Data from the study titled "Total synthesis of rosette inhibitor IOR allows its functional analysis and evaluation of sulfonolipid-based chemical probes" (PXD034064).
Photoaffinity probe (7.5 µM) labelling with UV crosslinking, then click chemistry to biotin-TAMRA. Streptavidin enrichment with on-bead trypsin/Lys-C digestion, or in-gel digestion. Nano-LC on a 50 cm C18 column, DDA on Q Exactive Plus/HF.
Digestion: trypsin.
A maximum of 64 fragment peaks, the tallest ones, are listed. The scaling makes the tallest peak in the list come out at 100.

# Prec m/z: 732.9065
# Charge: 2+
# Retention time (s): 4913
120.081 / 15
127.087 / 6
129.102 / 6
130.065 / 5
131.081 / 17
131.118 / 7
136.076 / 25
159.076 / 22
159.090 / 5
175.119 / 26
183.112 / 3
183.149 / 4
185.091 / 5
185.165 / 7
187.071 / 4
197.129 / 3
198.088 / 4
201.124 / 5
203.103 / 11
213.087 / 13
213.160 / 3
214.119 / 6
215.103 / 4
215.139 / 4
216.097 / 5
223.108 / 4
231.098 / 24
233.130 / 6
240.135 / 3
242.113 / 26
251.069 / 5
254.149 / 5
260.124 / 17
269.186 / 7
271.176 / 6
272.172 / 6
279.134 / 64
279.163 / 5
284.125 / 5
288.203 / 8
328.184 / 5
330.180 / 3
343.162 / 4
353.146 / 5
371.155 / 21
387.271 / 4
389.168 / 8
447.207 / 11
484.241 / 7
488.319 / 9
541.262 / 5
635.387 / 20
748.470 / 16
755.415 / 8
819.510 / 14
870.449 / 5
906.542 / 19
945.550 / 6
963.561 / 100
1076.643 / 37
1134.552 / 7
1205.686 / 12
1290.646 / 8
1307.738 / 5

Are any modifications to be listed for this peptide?
No, nothing to report.

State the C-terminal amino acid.
Arginine, written R.

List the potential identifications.
1. SATELGSALFTVLR	0.99

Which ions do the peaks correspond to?
120.081: immonium F; 131.081: a2; 159.076: b2; 175.119: y1; 183.112: int(TV-H2O); 185.165: int(VL-CO); 198.088: int(GSA-H2O); 201.124: int(TV); 203.103: int(TE-CO); 213.087: int(TE-H2O); 213.160: int(VL); 216.097: int(GSA); 231.098: int(TE); 242.113: b3-H2O; 260.124: b3; 271.176: y2-NH3; 288.203: y2; 371.155: b4-H2O; 387.271: y3; 389.168: b4; 484.241: b5-H2O; 488.319: y4; 541.262: b6-H2O; 635.387: y5; 748.470: y6; 819.510: y7; 906.542: y8; 945.550: y9-H2O; 963.561: y9; 1076.643: y10; 1205.686: y11

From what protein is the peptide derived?
Uncharacterized protein (PTSG_12496, F2UF14, Salpingoeca rosetta), residues 5 to 18.

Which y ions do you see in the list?
y1, y2, y3, y4, y5, y6, y7, y8, y9, y10 and y11.